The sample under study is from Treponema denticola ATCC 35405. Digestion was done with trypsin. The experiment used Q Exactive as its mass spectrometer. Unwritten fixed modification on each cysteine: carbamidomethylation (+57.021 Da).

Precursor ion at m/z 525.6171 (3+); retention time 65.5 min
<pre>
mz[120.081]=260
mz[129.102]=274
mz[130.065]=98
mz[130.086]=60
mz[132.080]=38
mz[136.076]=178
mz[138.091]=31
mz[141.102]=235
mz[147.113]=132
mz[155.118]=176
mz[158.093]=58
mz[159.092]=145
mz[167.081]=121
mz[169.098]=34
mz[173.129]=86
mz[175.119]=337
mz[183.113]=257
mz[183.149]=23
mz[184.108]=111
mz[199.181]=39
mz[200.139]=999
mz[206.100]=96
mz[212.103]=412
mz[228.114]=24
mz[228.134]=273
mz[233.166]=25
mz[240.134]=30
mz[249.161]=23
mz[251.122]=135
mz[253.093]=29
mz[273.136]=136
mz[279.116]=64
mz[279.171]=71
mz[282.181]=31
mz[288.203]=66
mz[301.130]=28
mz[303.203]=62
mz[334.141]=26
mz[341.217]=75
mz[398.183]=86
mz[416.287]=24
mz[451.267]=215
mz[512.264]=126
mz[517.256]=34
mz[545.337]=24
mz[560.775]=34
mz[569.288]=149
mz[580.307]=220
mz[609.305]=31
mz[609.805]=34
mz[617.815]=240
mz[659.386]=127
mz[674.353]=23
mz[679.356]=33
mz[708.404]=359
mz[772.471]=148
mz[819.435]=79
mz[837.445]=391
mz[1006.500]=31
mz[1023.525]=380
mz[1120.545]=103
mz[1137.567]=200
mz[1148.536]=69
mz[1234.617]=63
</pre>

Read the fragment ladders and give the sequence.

In neutral form, the 3+ precursor at m/z 525.6171 has a mass of 1573.829 Da.

Starting from water plus a proton (19.018), the y series reads from the C-terminus:
y1 175.119: +156.101 = R
y2 288.203: +113.084 = L/I
y3 451.267: +163.064 = Y
y4 580.307: +129.040 = E
y5 708.404: +128.097 = K
y6 837.445: +129.041 = E
y7 1023.525: +186.080 = W
y8 1137.567: +114.042 = N
y9 1234.617: +97.050 = P
Remainder from the last y ion to MH+: 340.22 = a gap that this step does not resolve

b ladder as read from the N-terminus, with a proton (1.007) as the base:
b2 228.134: +227.127 = a gap, perhaps A + R, or L/I + N, or Q + V
b3 341.217: +113.083 = L/I

Combined: (227.127 Da)LPNWEKEYLR. These steps give only the mass of each gap. L is written for L/I.

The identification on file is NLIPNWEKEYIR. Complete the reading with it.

227.127 = NL (calculated 227.127)
The peptide's calculated mass is 1573.825 Da.

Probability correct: 0.99
Fragment matches: 175.119 y1 | 288.203 y2 | 451.267 y3 | 580.307 y4 | 708.404 y5 | 837.445 y6 | 1023.525 y7 | 512.264 y7(2+) | 1137.567 y8 | 569.288 y8(2+) | 1234.617 y9 | 617.815 y9(2+) | 674.353 y10(2+) | 228.134 b2 | 341.217 b3 | 158.093 y1-NH3 | 819.435 y6-H2O | 1006.500 y7-NH3 | 1120.545 y8-NH3 | 560.775 y8-NH3(2+) | 609.305 y9-NH3(2+) | 200.139 a2 | 184.108 internal PN-CO | 212.103 internal PN | 273.136 internal NW-CO | 301.130 internal NW | 398.183 internal PNW | 136.076 imm. Y | 159.092 imm. W | 609.805 y9-NH3(2+)+i